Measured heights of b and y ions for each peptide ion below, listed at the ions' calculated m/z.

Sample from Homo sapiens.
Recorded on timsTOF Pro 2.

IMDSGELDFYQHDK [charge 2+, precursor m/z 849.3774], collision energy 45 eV
262.140 = 81 "y2", 399.199 = 84 "y3", 447.191 = 45 "b4", 504.212 = 83 "b5", 527.257 = 100 "y4", 633.255 = 70 "b6", 690.321 = 76 "y5", 837.389 = 46 "y6",
952.416 = 48 "y7", 1008.434 = 50 "b9", 1065.500 = 83 "y8", 1194.543 = 7 "y9", 1251.564 = 64 "y10", 1338.596 = 25 "y11", 1436.615 = 98 "b12", 1453.623 = 52 "y12",
1584.663 = 50 "y13"

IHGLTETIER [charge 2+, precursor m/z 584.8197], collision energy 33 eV
251.150 = 23 "b2", 308.172 = 28 "b3", 421.256 = 29 "b4", 518.293 = 9 "y4", 522.303 = 24 "b5", 647.336 = 25 "y5", 651.346 = 35 "b6", 748.384 = 46 "y6",
752.394 = 24 "b7", 861.468 = 33 "y7", 918.489 = 100 "y8"

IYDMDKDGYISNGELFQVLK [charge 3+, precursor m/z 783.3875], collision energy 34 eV
277.155 = 86 "b2", 374.242 = 90 "y6++", 487.324 = 100 "y4", 523.222 = 92 "b4", 634.392 = 81 "y5", 638.249 = 57 "b5", 708.311 = 83 "b12++", 747.476 = 58 "y6",
876.519 = 52 "y7", 933.540 = 76 "y8", 938.392 = 13 "b8", 1036.504 = 63 "y18++", 1047.583 = 46 "y9", 1101.456 = 26 "b9", 1101.525 = 26 "b19++", 1118.036 = 62 "y19++",
1134.615 = 55 "y10", 1214.540 = 50 "b10"

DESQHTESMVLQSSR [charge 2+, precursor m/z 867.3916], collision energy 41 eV
245.077 = 85 "b2", 698.274 = 77 "b6", 820.435 = 45 "y7", 827.317 = 53 "b7", 907.467 = 47 "y8", 914.349 = 100 "b8", 1144.458 = 72 "b10"